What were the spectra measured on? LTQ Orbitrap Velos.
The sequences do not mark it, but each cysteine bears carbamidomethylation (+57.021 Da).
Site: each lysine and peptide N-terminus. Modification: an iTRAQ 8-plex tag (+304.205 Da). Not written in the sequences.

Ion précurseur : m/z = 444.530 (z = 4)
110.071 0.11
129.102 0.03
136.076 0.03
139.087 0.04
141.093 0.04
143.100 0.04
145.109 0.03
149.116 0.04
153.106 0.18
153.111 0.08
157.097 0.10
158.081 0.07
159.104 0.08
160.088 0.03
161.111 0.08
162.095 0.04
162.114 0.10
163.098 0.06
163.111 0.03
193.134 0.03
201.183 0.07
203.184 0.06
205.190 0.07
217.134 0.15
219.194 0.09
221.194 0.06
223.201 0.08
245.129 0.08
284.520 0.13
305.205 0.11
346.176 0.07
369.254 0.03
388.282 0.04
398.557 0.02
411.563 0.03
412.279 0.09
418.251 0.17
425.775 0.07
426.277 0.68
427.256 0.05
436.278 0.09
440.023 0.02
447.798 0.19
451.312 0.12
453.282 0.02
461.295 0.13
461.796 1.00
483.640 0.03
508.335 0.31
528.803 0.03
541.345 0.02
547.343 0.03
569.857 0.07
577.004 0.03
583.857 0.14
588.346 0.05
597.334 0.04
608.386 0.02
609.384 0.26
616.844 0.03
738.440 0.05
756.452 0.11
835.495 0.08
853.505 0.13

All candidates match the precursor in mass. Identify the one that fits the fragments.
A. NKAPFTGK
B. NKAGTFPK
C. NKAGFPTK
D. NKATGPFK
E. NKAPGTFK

Which one? A, NKAPFTGK.

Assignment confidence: almost certain
Peak assignments:
451.312	y1
508.335	y2
609.384	y3
756.452	y4
853.505	y5
427.256	y5++
426.277	b2++
461.796	b3++
583.857	b5++
738.440	y4-H2O
835.495	y5-H2O
418.251	y5-H2O++
453.282	b3-NH3++
440.023	parent-H2O++++
217.134	internal-PF-CO
245.129	internal-PF
346.176	internal-PFT